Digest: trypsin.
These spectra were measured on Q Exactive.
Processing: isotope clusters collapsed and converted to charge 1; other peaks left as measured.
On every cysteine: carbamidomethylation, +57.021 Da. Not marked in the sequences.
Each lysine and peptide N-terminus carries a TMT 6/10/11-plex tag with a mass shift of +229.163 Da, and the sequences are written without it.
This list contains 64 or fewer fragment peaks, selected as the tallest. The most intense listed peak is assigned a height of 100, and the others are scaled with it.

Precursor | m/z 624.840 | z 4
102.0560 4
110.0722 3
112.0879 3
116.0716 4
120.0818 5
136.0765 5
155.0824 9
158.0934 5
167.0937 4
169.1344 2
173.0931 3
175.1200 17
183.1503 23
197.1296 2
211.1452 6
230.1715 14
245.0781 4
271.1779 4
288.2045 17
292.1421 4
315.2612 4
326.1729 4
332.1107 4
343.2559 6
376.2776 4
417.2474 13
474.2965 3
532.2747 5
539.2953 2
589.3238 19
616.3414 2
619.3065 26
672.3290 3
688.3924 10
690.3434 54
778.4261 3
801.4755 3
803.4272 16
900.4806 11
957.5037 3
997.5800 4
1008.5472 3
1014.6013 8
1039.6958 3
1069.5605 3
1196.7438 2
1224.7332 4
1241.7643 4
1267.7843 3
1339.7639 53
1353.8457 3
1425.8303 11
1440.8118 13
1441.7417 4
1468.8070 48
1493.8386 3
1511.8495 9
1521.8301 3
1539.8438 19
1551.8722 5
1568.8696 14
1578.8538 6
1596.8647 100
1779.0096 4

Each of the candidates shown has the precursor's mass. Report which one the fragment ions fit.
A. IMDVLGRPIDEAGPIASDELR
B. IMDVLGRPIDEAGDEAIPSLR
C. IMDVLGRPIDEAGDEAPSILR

Candidate A, IMDVLGRPIDEAGPIASDELR. For the b and y ions, the match counts are 20 for A, 15 for B and 15 for C.

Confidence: 99%
Ions assigned:
102.0560	imm E
112.0879	imm R-NH3
155.0824	internal GP
158.0934	y1-NH3
175.1200	y1
183.1503	internal PI-CO
211.1452	internal PI
230.1715	intact tag
245.0781	internal DE
271.1779	y2-NH3
288.2045	y2
315.2612	a1
326.1729	internal PID
332.1107	internal SDE
343.2559	b1
417.2474	y3
474.2965	b2
532.2747	y4
589.3238	b3
619.3065	y5
672.3290	y6-H2O
688.3924	b4
690.3434	y6
801.4755	b5
803.4272	y7
900.4806	y8
957.5037	y9
997.5800	b7-NH3
1014.6013	b7
1196.7438	a9
1224.7332	b9
1339.7639	b10
1440.8118	a11
1468.8070	b11
1511.8495	a12
1521.8301	b12-H2O
1539.8438	b12
1568.8696	a13
1578.8538	b13-H2O
1596.8647	b13